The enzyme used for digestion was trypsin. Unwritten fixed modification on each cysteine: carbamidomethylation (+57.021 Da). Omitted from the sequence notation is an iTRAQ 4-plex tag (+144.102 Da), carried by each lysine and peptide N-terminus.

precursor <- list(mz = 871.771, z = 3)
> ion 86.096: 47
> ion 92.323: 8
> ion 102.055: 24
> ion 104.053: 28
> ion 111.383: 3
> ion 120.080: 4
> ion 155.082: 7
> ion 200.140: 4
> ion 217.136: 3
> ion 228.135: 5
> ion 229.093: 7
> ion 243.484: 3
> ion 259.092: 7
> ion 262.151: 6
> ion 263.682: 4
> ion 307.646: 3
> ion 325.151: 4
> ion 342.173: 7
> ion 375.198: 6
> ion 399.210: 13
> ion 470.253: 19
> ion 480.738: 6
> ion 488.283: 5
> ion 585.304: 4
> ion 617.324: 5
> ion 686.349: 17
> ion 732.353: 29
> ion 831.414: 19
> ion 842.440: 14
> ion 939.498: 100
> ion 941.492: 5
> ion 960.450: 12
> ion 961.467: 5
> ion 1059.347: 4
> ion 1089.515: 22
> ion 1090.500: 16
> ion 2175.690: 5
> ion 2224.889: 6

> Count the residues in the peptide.
22 residues long.

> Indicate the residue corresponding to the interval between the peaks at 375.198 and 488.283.
The distance between the peaks is 113.085, which fits the residue mass of leucine or isoleucine (L/I), 113.084.

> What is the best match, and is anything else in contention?
ETIEDVEEMLNNLPGVTSVHSR
Estimated probability: 0.99

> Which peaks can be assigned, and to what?
86.096 = L/I immonium; 102.055 = E immonium; 104.053 = M immonium; 155.082 = internal-PG; 200.140 = internal-LN-CO; 228.135 = internal-LN; 229.093 = internal-NN; 259.092 = internal-EE; 262.151 = y2; 342.173 = internal-LNN; 375.198 = b2; 399.210 = y3; 470.253 = y9^2; 488.283 = b3; 585.304 = y5; 617.324 = b4; 686.349 = y6; 732.353 = b5; 831.414 = b6; 842.440 = y8; 939.498 = y9; 941.492 = y17^2; 960.450 = b7; 1089.515 = b8

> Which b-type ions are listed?
b2, b3, b4, b5, b6, b7 and b8.

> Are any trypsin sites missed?
None present.

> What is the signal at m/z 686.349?
m/z: 686.349 | Ion: y6 | Description: the last 6 residues (TSVHSR), charge 1+